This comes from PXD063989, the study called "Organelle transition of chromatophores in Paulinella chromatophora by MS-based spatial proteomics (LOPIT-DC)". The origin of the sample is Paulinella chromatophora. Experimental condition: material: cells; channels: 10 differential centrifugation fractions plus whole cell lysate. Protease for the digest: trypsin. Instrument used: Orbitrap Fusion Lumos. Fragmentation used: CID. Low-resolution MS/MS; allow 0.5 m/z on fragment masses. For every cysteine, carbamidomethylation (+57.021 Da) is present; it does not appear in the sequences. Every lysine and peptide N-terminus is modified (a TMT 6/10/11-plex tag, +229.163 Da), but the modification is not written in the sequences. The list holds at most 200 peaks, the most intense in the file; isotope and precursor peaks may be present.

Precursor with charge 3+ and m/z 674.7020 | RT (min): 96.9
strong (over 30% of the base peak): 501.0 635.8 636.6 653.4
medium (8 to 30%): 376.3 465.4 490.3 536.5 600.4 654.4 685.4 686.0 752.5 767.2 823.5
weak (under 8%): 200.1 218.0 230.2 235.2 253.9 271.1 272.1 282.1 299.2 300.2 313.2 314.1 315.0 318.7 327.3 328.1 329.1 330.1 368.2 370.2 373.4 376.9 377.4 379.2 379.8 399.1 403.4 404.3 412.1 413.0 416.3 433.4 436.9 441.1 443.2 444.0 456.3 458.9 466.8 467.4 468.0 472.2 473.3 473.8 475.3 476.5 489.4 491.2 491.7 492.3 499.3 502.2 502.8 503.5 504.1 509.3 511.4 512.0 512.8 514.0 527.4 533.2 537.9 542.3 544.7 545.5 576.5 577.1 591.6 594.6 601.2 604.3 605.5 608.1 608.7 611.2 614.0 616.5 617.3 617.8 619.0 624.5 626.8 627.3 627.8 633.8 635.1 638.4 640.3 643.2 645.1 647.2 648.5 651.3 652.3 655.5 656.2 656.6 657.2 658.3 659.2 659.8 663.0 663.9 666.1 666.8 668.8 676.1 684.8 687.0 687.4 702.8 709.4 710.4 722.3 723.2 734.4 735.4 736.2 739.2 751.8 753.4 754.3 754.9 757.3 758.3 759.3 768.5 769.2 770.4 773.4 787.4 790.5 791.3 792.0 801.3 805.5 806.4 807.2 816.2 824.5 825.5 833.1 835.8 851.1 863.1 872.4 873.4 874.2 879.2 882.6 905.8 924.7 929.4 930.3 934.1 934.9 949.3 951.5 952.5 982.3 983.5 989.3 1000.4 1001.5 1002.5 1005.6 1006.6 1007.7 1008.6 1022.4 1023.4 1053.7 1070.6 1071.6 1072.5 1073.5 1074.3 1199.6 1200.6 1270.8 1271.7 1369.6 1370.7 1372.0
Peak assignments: 376.3 y1; 490.3 y2; 653.4 y3; 752.5 y4; 823.5 y5; 951.5 y6; 476.5 y6 2+; 512.0 y7 2+; 658.3 b4; 757.3 b5; 872.4 b6; 465.4 b7 2+; 1000.4 b8; 501.0 b8 2+; 1071.6 b9; 536.5 b9 2+; 600.4 b10 2+; 635.8 b11 2+; 685.4 b12 2+; 767.2 b13 2+; 473.3 y2-NH3; 735.4 y4-NH3; 626.8 b11-H2O 2+; 491.2 y2 iso1; 654.4 y3 iso1; 659.2 b4 iso1; 736.2 y4-NH3 iso1; 753.4 y4 iso1; 758.3 b5 iso1; 824.5 y5 iso1; 873.4 b6 iso1; 952.5 y6 iso1; 1001.5 b8 iso1
Proposed sequence: ADELVN(+0.98)GAAQAVYNK (prob. 0.98)
Modifications: deamidation on N6 | Molecular formula: C83[13C]8H146N20[15N]2O29 | Mass error: +0.3 ppm | Matched intensity: 67% | Bond coverage: 11 of 14 | Order taken from the database: A1-L4